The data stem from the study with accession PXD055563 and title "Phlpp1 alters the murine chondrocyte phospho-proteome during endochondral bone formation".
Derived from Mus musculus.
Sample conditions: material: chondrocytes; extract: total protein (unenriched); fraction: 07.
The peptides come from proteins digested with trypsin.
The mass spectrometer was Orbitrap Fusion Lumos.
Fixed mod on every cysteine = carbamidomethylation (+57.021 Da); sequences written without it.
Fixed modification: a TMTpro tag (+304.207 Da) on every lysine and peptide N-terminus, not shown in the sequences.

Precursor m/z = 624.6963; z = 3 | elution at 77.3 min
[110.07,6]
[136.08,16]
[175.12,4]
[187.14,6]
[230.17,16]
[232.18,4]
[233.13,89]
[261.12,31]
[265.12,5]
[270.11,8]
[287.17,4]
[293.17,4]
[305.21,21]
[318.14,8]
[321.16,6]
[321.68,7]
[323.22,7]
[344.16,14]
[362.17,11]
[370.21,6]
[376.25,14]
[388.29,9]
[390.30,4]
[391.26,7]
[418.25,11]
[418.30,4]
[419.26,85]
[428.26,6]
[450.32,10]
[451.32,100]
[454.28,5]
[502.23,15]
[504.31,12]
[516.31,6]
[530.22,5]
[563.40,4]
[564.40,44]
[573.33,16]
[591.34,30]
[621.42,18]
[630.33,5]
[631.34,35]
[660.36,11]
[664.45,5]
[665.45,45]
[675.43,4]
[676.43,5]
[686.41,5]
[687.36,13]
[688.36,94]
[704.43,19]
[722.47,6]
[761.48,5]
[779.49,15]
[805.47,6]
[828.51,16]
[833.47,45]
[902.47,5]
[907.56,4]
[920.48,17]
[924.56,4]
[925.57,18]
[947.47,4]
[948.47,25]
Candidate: AQSLEPYGTGLK, 0.99
PTMs: only the fixed ones
Theoretical neutral mass: 1871.0650 Da
Precursor error: +1.1 ppm
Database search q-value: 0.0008
Measured neutral mass: 1871.067 Da
Order not fixed by the main ion series: P6-Y7
Assignments:
[110.07,6] [unassigned]
[136.08,16] [imm Y]
[175.12,4] [unassigned]
[187.14,6] [unassigned]
[230.17,16] [unassigned]
[232.18,4] [unassigned]
[233.13,89] [unassigned]
[261.12,31] [unassigned]
[265.12,5] [unassigned]
[270.11,8] [unassigned]
[287.17,4] [unassigned]
[293.17,4] [unassigned]
[305.21,21] [tag ion]
[318.14,8] [int(PYG)]
[321.16,6] [unassigned]
[321.68,7] [unassigned]
[323.22,7] [unassigned]
[344.16,14] [unassigned]
[362.17,11] [unassigned]
[370.21,6] [unassigned]
[376.25,14] [b1]
[388.29,9] [unassigned]
[390.30,4] [unassigned]
[391.26,7] [unassigned]
[418.25,11] [unassigned]
[418.30,4] [unassigned]
[419.26,85] [unassigned]
[428.26,6] [unassigned]
[450.32,10] [unassigned]
[451.32,100] [y1]
[454.28,5] [unassigned]
[502.23,15] [unassigned]
[504.31,12] [b2]
[516.31,6] [unassigned]
[530.22,5] [unassigned]
[563.40,4] [unassigned]
[564.40,44] [y2]
[573.33,16] [b3-H2O]
[591.34,30] [b3]
[621.42,18] [y3]
[630.33,5] [unassigned]
[631.34,35] [unassigned]
[660.36,11] [unassigned]
[664.45,5] [unassigned]
[665.45,45] [unassigned]
[675.43,4] [unassigned]
[676.43,5] [a4]
[686.41,5] [b4-H2O]
[687.36,13] [unassigned]
[688.36,94] [unassigned]
[704.43,19] [b4]
[722.47,6] [y4]
[761.48,5] [y5-H2O]
[779.49,15] [y5]
[805.47,6] [a5]
[828.51,16] [unassigned]
[833.47,45] [b5]
[902.47,5] [unassigned]
[907.56,4] [unassigned]
[920.48,17] [unassigned]
[924.56,4] [unassigned]
[925.57,18] [unassigned]
[947.47,4] [unassigned]
[948.47,25] [unassigned]